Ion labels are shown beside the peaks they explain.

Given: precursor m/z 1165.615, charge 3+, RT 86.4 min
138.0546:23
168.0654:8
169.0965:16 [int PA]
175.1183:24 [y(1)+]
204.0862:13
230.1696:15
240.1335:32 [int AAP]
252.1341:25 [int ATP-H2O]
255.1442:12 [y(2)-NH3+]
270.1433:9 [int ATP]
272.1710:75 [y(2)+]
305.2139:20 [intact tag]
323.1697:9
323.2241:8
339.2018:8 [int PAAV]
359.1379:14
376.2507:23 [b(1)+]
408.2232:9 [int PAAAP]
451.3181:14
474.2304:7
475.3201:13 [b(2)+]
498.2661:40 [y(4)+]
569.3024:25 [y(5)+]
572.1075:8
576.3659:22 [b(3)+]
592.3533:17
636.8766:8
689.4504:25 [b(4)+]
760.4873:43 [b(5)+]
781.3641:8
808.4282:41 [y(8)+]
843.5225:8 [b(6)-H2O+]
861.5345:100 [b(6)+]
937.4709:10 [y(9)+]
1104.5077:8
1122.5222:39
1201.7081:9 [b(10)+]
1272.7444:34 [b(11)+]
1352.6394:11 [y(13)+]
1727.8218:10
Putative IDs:
1. [+304.2071]-AVTIATPATAAPAAVSAATTTSAQEEPAAAPEPR, fairly high
PTMs: a TMTpro tag on the N-terminus
Calculated monoisotopic mass: 3493.8225 Da
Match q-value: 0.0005
Protein match: Serine/arginine repetitive matrix protein 1 (Srrm1, Q52KI8)
Organism: Mus musculus
Residues the ladder does not order: P7-A10, P12-T21, S22-E25, P27-A29, P31-E32

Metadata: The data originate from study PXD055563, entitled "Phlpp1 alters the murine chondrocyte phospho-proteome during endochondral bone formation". Organism: Mus musculus. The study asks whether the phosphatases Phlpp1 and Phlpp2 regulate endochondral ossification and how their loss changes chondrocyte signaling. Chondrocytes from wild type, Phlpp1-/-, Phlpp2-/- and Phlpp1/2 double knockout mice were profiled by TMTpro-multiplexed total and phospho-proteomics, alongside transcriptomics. Conditions of this sample: material: chondrocytes; extract: total protein (unenriched); fraction: 01. Proteins were digested with trypsin. Mass spectrometer: Orbitrap Fusion Lumos.